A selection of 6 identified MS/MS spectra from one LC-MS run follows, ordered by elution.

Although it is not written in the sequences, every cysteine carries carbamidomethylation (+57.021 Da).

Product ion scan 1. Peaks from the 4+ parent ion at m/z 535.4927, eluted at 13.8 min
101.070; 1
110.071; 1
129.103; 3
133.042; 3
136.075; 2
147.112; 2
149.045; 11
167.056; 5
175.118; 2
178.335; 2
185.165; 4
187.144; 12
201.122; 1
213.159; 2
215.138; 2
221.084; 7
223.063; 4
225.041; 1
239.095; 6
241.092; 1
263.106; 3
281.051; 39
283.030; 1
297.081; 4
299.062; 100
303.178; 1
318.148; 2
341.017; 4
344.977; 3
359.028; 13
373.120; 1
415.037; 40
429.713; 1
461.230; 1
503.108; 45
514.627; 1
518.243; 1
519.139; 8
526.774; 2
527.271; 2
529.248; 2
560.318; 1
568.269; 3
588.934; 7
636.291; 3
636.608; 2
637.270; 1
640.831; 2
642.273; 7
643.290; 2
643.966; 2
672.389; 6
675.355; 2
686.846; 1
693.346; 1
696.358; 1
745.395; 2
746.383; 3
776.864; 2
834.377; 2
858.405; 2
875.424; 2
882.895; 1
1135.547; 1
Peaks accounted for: 175.118 = y1, 303.178 = y2, 560.318 = y4, 675.355 = y5, 746.383 = y6, 875.424 = y7, 1135.547 = y9, 568.269 = y9 2+, 776.864 = y12 2+, 518.243 = y12 3+, 834.377 = y13 2+, 882.895 = y14 2+, 588.934 = y14 3+, 642.273 = y15 3+, 215.138 = b2, 858.405 = y7-NH3, 187.144 = a2, 101.070 = immonium Q, 133.042 = immonium C(cam), 136.075 = immonium Y
Matches:
* TLCPDCKEPYEADKEQR | highly likely
Calculated mass: 2137.9409 Da

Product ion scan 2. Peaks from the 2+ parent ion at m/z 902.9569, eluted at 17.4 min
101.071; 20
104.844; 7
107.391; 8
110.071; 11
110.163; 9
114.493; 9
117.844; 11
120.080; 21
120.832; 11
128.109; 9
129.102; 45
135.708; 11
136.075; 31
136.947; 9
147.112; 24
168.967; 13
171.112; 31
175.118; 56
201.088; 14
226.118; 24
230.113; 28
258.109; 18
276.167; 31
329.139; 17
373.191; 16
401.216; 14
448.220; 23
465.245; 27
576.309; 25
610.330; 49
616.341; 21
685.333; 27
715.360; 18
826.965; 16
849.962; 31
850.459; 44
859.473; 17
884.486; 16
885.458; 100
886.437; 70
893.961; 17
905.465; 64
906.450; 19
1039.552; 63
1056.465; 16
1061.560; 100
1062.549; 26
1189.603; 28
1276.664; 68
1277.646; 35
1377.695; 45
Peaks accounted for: 175.118 = y1, 276.167 = y2, 576.309 = y5, 905.465 = y8, 1061.560 = y10, 1189.603 = y11, 1276.664 = y12, 1377.695 = y13, 171.112 = b2, 893.961 = prec-H2O 2+, 101.071 = immonium Q
Matches:
* VAEQTSQGVSEITQATR | almost certain
Calculated mass: 1803.8963 Da

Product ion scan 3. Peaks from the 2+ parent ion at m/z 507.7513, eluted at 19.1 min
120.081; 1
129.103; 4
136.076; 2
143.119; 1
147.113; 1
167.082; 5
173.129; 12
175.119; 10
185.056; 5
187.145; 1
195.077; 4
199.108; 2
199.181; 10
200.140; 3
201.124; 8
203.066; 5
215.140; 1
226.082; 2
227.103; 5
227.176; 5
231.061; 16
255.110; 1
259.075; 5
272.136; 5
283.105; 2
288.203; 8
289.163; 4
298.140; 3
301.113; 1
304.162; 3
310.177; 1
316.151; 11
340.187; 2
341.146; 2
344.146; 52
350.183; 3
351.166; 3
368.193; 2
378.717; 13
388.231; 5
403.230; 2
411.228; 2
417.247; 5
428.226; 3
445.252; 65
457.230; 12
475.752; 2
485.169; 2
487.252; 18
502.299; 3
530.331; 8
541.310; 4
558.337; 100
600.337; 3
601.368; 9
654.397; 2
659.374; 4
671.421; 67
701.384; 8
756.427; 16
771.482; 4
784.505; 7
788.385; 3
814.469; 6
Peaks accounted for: 175.119 = y1, 304.162 = y2, 417.247 = y3, 530.331 = y4, 659.374 = y5, 756.427 = y6, 378.717 = y6 2+, 259.075 = b2, 485.169 = b4, 195.077 = b2-CH4SO, 475.752 = prec-CH4SO 2+
Matches:
* [-17.0265]-QM[+15.9949]PELIER | highly likely
Calculated mass: 1013.4852 Da
Probable second peptide in the scan: ENGIVVDIR/2 at m/z 507.78, with 288.203 = y2, 301.113 = b3, 403.230 = y3, 502.299 = y4, 601.368 = y5

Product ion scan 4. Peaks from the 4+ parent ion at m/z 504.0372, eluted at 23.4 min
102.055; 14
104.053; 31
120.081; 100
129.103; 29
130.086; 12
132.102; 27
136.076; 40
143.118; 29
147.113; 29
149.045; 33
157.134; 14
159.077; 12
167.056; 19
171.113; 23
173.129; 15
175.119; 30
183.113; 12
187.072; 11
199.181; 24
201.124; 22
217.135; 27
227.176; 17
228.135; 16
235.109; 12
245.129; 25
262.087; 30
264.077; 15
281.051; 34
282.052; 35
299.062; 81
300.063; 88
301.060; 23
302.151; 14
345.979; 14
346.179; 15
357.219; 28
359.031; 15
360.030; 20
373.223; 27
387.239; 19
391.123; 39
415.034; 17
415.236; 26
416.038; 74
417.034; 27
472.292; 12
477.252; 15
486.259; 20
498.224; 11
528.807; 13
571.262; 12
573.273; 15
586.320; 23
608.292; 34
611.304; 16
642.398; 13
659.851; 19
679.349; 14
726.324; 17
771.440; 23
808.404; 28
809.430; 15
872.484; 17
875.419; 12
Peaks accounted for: 147.113 = y1, 771.440 = y6, 872.484 = y7, 528.807 = y9 2+, 586.320 = y10 2+, 659.851 = y11 2+, 227.176 = b2, 129.103 = y1-H2O, 130.086 = y1-NH3, 199.181 = a2, 120.081 = immonium F, 136.076 = immonium Y
Matches:
* IIAVANIFDALTAHRPYK | highly likely
Calculated mass: 2012.1207 Da

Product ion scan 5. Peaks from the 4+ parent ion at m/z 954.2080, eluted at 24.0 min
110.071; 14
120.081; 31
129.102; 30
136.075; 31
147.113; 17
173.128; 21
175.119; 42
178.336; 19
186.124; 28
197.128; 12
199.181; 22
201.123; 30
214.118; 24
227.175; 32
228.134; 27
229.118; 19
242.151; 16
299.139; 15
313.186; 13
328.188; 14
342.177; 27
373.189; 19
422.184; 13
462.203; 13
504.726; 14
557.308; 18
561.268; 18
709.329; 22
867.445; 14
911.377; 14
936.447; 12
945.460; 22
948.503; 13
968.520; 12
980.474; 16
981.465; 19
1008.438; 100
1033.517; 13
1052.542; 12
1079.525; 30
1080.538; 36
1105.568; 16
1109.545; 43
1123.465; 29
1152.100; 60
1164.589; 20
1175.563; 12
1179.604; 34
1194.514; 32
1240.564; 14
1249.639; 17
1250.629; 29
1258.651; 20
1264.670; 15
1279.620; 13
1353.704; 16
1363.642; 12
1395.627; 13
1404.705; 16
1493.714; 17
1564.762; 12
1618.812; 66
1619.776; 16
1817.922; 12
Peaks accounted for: 175.119 = y1, 422.184 = y3, 709.329 = y6, 911.377 = y8, 1008.438 = y9, 504.726 = y9 2+, 1123.465 = y10, 1194.514 = y11, 228.134 = b2, 342.177 = b3, 867.445 = b8, 948.503 = b9-H2O, 110.071 = immonium H
Matches:
* INNLTDPVVTGVTCHVASIEADLSLADPSDSSISCR | highly likely
Calculated mass: 3812.8197 Da

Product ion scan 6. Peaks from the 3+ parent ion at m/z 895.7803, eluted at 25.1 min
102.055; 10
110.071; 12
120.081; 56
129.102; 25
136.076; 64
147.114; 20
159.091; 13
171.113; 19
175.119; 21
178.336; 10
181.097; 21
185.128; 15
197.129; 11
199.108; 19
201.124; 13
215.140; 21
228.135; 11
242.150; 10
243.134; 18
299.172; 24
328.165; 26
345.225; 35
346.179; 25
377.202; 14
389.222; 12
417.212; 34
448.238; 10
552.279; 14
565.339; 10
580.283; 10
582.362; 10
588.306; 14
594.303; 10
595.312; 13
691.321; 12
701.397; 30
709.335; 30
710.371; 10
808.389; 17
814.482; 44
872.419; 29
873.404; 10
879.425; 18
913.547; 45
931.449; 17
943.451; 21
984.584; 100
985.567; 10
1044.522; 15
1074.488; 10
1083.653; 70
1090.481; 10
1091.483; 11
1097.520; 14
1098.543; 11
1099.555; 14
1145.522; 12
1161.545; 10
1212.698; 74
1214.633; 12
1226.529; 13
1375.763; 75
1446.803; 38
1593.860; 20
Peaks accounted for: 147.114 = y1, 377.202 = y3, 448.238 = y4, 595.312 = y5, 872.419 = y7, 943.451 = y8, 1090.481 = y9, 1161.545 = y10, 185.128 = b2, 299.172 = b3, 582.362 = b6, 129.102 = y1-H2O, 346.179 = y6-H2O 2+, 565.339 = b6-NH3, 102.055 = immonium E, 120.081 = immonium F, 136.076 = immonium Y, 159.091 = immonium W, 1091.483 = y9 M+1
Matches:
* LANIGLWENASLELAM[+15.9949]AYNFATEK | highly likely
Calculated mass: 2684.3156 Da

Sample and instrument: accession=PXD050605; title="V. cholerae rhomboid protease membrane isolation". Sample origin: Vibrio cholerae O1 biovar El Tor str. N16961. The proteins underwent trypsin digestion. Measurements were performed with Orbitrap Fusion Lumos as the instrument.